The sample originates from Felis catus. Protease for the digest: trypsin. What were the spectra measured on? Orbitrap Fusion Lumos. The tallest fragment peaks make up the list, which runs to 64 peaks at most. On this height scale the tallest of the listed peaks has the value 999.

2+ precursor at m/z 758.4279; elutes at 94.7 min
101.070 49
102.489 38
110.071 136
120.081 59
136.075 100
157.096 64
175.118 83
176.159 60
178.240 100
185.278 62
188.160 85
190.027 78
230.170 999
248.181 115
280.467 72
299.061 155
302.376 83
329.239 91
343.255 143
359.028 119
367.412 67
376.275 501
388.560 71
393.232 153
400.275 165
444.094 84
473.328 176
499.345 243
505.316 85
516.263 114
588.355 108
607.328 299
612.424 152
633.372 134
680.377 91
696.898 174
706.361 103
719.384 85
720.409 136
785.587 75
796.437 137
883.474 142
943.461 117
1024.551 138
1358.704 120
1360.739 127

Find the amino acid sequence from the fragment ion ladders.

Neutral precursor mass: 1514.841 Da, from m/z 758.4279 at charge 2+.

y series read C-terminus first; origin at water plus a proton (19.018):
y1 376.275: +357.257 = K(+229.16)
y2 505.316: +129.041 = tentatively E
y 633.372: +128.056 = a gap that fits Q, or A + G (order open)
y 796.437: +163.065 = Y
y 1024.551: +228.114 = a gap that fits D + L/I, or E + V (order open)
Step from the last y ion to MH+: 491.30 = a gap that fits V + Y, after taking off the terminal +229.16 (order open)

b ions in order from the N-terminus, measured from a proton (1.007):
b1 393.232: +392.225 = Y with the terminal +229.16
b3 607.328: +214.096 = a gap that fits D + V (order open)
b4 720.409: +113.081 = L/I
b5 883.474: +163.065 = Y

The complement of y 1024.551 lies 99.07 from b 393.232: V
The complement of y 1024.551 lies 115.02 from b 607.328: D

That gives (+229.16)-YVDLY{128.056}{129.041}K(+229.16); these steps do not settle the rest. L is written for L/I.

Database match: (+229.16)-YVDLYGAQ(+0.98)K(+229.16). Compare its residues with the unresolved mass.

128.056 = GA (calculated 128.059)
129.041 = Q(+0.98) (calculated 129.043)
Peptide mass: 1514.839 Da (calculated).

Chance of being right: 99%
Labelled peaks:
230.17 whole tag
376.28 y1
607.33 b3
393.23 b1
883.47 b5
1024.55 y7
796.44 y5
720.41 b4
633.37 y4
136.08 imm(Y)
505.32 y2